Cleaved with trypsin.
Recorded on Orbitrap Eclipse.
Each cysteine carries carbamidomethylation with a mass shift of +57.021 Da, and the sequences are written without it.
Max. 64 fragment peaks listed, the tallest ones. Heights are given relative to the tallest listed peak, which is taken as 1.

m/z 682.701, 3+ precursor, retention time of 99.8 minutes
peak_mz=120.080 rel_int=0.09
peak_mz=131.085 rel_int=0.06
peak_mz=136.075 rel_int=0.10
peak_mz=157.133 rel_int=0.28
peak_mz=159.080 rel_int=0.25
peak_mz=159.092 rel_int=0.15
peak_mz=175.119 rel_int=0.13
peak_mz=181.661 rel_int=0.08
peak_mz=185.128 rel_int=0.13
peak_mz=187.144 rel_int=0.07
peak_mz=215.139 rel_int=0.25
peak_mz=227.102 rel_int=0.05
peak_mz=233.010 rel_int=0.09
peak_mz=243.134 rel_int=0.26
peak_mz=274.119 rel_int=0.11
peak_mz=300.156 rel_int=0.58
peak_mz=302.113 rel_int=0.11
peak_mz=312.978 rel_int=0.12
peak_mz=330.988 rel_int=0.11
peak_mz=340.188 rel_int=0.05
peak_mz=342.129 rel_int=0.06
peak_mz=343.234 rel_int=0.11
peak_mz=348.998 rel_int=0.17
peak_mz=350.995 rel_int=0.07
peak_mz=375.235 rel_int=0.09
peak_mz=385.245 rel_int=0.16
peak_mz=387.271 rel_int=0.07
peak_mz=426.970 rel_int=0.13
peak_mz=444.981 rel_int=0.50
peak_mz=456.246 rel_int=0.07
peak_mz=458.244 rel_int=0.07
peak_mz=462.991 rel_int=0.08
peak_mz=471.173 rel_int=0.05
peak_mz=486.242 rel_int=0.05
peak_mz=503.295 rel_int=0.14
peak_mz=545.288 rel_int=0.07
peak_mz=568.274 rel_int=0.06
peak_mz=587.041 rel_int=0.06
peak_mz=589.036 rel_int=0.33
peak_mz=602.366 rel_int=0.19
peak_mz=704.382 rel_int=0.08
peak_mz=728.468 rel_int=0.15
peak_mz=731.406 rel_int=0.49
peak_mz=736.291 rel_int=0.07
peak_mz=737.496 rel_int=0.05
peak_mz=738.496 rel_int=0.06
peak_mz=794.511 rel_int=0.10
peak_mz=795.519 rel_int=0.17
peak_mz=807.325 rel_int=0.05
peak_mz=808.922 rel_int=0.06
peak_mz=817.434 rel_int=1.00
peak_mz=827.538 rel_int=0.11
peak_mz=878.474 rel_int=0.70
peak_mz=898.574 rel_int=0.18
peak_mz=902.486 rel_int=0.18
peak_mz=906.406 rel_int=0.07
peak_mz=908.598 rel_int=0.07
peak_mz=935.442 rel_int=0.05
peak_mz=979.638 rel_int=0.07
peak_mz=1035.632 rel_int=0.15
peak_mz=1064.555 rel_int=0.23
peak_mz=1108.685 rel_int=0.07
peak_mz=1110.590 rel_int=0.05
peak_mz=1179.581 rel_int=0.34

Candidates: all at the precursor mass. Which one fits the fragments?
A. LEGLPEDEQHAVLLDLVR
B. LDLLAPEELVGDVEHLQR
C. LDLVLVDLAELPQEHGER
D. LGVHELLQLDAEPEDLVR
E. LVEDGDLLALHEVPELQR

Option A. Counting the matched b and y ions gives 11 for A, 1 for B, 1 for C, 2 for D and 1 for E.

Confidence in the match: confident
Peaks accounted for:
y14^2+: 817.434
b3: 300.156
b2: 243.134
a2: 215.139
y16^2+: 902.486
y8: 898.574
y9: 1035.632
y6: 728.468
y1: 175.119
y7: 827.538
y12^2+: 704.382
internal PEDEQH: 736.291
y3: 387.271
y14-NH3^2+: 808.922
internal PED: 342.129
internal PEDE: 471.173
internal LPE: 340.188
Likely interfering peptide: ALDWFEVQSIR/2 at m/z 682.35, with b2 185.128, y3 375.235, y4 503.295, y5 602.366, y6 731.406, y7 878.474, y8 1064.555, y9 1179.581